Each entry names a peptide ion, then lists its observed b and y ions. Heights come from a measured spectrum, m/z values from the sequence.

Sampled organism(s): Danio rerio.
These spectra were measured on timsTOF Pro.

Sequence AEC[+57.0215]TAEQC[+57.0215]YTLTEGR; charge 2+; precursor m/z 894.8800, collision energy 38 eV
-----
    201.087 / 16 "b2+"
    232.140 / 39 "y2+"
    361.118 / 36 "b3+"
    361.183 / 64 "y3+"
    462.165 / 55 "b4+"
    462.231 / 100 "y4+"
    533.202 / 99 "b5+"
    575.315 / 63 "y5+"
    662.245 / 98 "b6+"
    676.362 / 19 "y6+"
    790.304 / 29 "b7+"
    839.426 / 50 "y7+"
    950.334 / 26 "b8+"
    999.456 / 39 "y8+"
    1113.398 / 27 "b9+"
    1127.515 / 8 "y9+"
    1256.558 / 9 "y10+"
    1327.595 / 17 "y11+"
    1428.577 / 7 "b12+"
    1428.642 / 16 "y12+"
-----

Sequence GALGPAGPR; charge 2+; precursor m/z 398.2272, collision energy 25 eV
-----
    299.171 / 77 "b4+"
    329.193 / 65 "y3+"
    400.230 / 13 "y4+"
    497.283 / 80 "y5+"
    554.305 / 100 "y6+"
    667.389 / 42 "y7+"
-----

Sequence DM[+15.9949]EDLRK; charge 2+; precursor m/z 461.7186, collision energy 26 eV
-----
    263.070 / 18 "b2+"
    303.214 / 11 "y2+"
    392.112 / 23 "b3+"
    416.298 / 39 "y3+"
    507.139 / 24 "b4+"
    531.325 / 40 "y4+"
    660.367 / 100 "y5+"
    776.324 / 5 "b6+"
    807.403 / 5 "y6+"
-----

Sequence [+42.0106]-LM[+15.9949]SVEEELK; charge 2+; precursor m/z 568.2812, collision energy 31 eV
-----
    260.197 / 100 "y2+"
    389.239 / 40 "y3+"
    489.238 / 87 "b4+"
    518.282 / 23 "y4+"
    618.280 / 56 "b5+"
    647.325 / 45 "y5+"
    746.393 / 9 "y6+"
    747.323 / 42 "b6+"
    876.366 / 10 "b7+"
    989.450 / 19 "b8+"
-----

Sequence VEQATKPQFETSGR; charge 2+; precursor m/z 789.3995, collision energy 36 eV
-----
    229.118 / 28 "b2+"
    319.172 / 21 "y3+"
    357.177 / 50 "b3+"
    420.220 / 43 "y4+"
    428.214 / 35 "b4+"
    529.262 / 39 "b5+"
    549.263 / 17 "y5+"
    657.357 / 17 "b6+"
    696.331 / 14 "y6+"
    754.409 / 20 "b7+"
    824.390 / 4 "y7+"
    882.468 / 5 "b8+"
    921.442 / 100 "y8+"
    1029.536 / 11 "b9+"
    1049.537 / 15 "y9+"
    1150.585 / 14 "y10+"
    1158.579 / 8 "b10+"
    1221.622 / 8 "y11+"
-----

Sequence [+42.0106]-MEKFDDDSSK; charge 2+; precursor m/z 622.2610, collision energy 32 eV
-----
    303.101 / 11 "b2+"
    321.177 / 35 "y3+"
    436.204 / 42 "y4+"
    551.231 / 37 "y5+"
    578.264 / 35 "b4+"
    666.258 / 100 "y6+"
    693.291 / 26 "b5+"
    808.318 / 36 "b6+"
    813.326 / 57 "y7+"
    941.421 / 26 "y8+"
    1070.464 / 43 "y9+"
-----

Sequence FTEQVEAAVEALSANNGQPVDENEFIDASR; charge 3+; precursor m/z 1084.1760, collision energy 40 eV
-----
    262.151 / 69 "y2+"
    378.166 / 79 "b3+"
    448.215 / 92 "y4+"
    506.225 / 70 "b4+"
    561.299 / 51 "y5+"
    605.293 / 53 "b5+"
    647.799 / 53 "y11++"
    696.326 / 58 "y12++"
    708.367 / 100 "y6+"
    734.336 / 62 "b6+"
    760.355 / 44 "y13++"
    805.373 / 12 "b7+"
    837.410 / 45 "y7+"
    876.410 / 13 "b8+"
    902.908 / 31 "y16++"
    938.427 / 62 "y17++"
    951.453 / 14 "y8+"
    975.478 / 14 "b9+"
    981.943 / 13 "y18++"
    1038.485 / 25 "y19++"
    1074.004 / 71 "y20++"
    1080.496 / 25 "y9+"
    1104.521 / 23 "b10+"
    1138.525 / 16 "y21++"
    1175.558 / 71 "b11+"
    1188.059 / 97 "y22++"
    1195.523 / 38 "y10+"
    1223.578 / 84 "y23++"
    1288.642 / 13 "b12+"
    1323.618 / 35 "y25++"
    1375.674 / 13 "b13+"
    1391.644 / 44 "y12+"
-----

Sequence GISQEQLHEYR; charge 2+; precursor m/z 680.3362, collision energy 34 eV
-----
    258.145 / 16 "b3+"
    338.182 / 58 "y2+"
    386.203 / 15 "b4+"
    467.225 / 28 "y3+"
    515.246 / 8 "b5+"
    604.284 / 100 "y4+"
    643.305 / 30 "b6+"
    717.368 / 51 "y5+"
    756.389 / 17 "b7+"
    845.426 / 20 "y6+"
    893.448 / 3 "b8+"
    974.469 / 19 "y7+"
    1022.490 / 15 "b9+"
    1102.528 / 3 "y8+"
    1185.553 / 6 "b10+"
    1189.560 / 3 "y9+"
-----

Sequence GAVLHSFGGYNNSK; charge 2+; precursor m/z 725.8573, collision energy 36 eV
-----
    478.277 / 25 "b5+"
    565.309 / 63 "b6+"
    712.378 / 65 "b7+"
    739.337 / 100 "y7+"
    886.405 / 17 "y8+"
    973.437 / 19 "y9+"
    1110.496 / 33 "y10+"
-----

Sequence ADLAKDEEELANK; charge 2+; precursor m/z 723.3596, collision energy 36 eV
-----
    261.156 / 94 "y2+"
    300.155 / 71 "b3+"
    332.193 / 79 "y3+"
    371.193 / 100 "b4+"
    445.277 / 85 "y4+"
    499.287 / 36 "b5+"
    574.320 / 30 "y5+"
    614.314 / 44 "b6+"
    703.362 / 36 "y6+"
    743.357 / 17 "b7+"
    832.405 / 38 "y7+"
    872.400 / 68 "b8+"
    947.432 / 64 "y8+"
    1001.442 / 29 "b9+"
    1075.527 / 38 "y9+"
    1114.526 / 68 "b10+"
    1146.564 / 17 "y10+"
    1185.563 / 44 "b11+"
-----

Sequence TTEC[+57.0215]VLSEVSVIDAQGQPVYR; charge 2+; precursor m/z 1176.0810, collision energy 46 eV
-----
    332.145 / 90 "b3+"
    338.182 / 100 "y2+"
    437.251 / 10 "y3+"
    492.176 / 36 "b4+"
    534.303 / 77 "y4+"
    591.244 / 52 "b5+"
    662.362 / 25 "y5+"
    704.328 / 32 "b6+"
    719.383 / 10 "y6+"
    791.360 / 56 "b7+"
    847.442 / 22 "y7+"
    918.479 / 49 "y8+"
    920.403 / 43 "b8+"
    1019.471 / 23 "b9+"
    1033.506 / 28 "y9+"
    1106.503 / 51 "b10+"
    1146.590 / 9 "y10+"
    1205.572 / 19 "b11+"
    1245.659 / 23 "y11+"
    1318.656 / 10 "b12+"
    1332.691 / 22 "y12+"
    1504.720 / 21 "b14+"
    1647.834 / 15 "y15+"
-----

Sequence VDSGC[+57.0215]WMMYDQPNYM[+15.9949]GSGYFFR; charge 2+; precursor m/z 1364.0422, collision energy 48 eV
-----
    322.187 / 71 "y2+"
    469.256 / 77 "y3+"
    519.187 / 63 "b5+"
    689.341 / 69 "y5+"
    705.266 / 94 "b6+"
    776.373 / 29 "y6+"
    833.394 / 29 "y7+"
    836.307 / 29 "b7+"
    967.347 / 26 "b8+"
    980.429 / 89 "y8+"
    1130.410 / 100 "b9+"
    1143.493 / 29 "y9+"
    1245.437 / 26 "b10+"
    1354.589 / 26 "y11+"
    1482.647 / 31 "y12+"
-----

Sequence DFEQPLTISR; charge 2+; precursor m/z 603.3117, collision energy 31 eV
-----
    262.151 / 8 "y2+"
    263.103 / 4 "b2+"
    375.235 / 11 "y3+"
    392.145 / 19 "b3+"
    476.283 / 30 "y4+"
    520.204 / 14 "b4+"
    589.367 / 3 "y5+"
    617.257 / 7 "b5+"
    686.420 / 100 "y6+"
    730.341 / 3 "b6+"
    814.478 / 17 "y7+"
    831.388 / 13 "b7+"
    943.521 / 13 "y8+"
-----